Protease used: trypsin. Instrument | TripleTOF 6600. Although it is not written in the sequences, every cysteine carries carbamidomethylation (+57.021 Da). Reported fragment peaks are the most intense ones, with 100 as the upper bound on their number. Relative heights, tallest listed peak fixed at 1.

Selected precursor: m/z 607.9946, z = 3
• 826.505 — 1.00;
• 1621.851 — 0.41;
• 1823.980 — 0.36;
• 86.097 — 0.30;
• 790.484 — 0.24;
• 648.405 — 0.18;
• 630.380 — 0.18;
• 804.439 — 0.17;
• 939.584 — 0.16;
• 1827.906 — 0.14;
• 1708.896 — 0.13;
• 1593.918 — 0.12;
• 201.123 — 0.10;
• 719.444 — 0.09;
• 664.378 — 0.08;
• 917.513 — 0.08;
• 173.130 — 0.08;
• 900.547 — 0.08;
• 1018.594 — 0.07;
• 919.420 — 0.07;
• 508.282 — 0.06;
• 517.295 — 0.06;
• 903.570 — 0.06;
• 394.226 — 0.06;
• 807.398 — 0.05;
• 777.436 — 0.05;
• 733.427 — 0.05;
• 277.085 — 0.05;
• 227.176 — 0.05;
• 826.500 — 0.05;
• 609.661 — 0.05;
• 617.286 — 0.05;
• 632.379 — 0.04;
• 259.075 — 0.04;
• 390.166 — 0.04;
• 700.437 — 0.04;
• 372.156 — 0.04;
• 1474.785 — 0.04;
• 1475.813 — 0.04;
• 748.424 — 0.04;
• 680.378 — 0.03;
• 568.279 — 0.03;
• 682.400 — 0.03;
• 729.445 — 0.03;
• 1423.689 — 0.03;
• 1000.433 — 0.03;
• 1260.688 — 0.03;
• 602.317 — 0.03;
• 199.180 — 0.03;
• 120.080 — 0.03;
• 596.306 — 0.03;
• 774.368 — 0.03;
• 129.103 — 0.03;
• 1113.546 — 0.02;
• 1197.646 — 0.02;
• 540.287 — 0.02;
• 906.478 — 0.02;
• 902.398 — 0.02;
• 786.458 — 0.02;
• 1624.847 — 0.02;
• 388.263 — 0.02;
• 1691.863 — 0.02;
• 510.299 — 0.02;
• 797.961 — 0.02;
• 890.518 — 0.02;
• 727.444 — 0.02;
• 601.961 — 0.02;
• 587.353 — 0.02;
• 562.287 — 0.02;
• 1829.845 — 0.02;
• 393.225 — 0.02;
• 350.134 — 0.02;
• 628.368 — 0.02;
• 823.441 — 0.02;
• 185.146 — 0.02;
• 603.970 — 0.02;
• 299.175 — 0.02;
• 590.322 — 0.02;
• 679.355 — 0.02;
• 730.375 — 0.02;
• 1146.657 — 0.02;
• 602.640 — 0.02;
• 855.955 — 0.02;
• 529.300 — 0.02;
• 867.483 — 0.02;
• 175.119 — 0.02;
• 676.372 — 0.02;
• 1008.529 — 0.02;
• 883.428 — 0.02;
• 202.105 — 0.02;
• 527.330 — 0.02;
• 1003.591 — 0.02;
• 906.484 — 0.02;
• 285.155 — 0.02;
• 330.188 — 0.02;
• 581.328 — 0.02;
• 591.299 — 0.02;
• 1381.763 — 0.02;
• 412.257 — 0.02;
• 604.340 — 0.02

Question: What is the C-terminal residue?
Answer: That is lysine (K).

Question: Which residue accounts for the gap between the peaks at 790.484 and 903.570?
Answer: Observed 113.086, residue mass 113.084, matched to leucine or isoleucine (L/I).

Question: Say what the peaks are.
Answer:
y5 648.405
y6 +A 719.444
y7 +A 790.484
y8 +I 903.570
y9 +D 1018.594
y10 +Q 1146.657
y11 +N 1260.688
y12++ +V 680.378
y13 +D 1474.785
y14 +F 1621.851
y15 +S 1708.896
b2 +LS 201.123
b5 +FDV 562.287
b8 +NQD 919.420
y1-H2O 129.103
y15-NH3 1691.863
b3-H2O 330.188
b8-NH3 902.398
a2 173.130
precursor-NH3+++ 602.317
internal-SFD 350.134
imm. L/I 86.097
imm. F 120.080

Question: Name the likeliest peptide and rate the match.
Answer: LSFDVNQDIAAPYIKK [0.99]

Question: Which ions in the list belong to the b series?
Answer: b2, b5 and b8.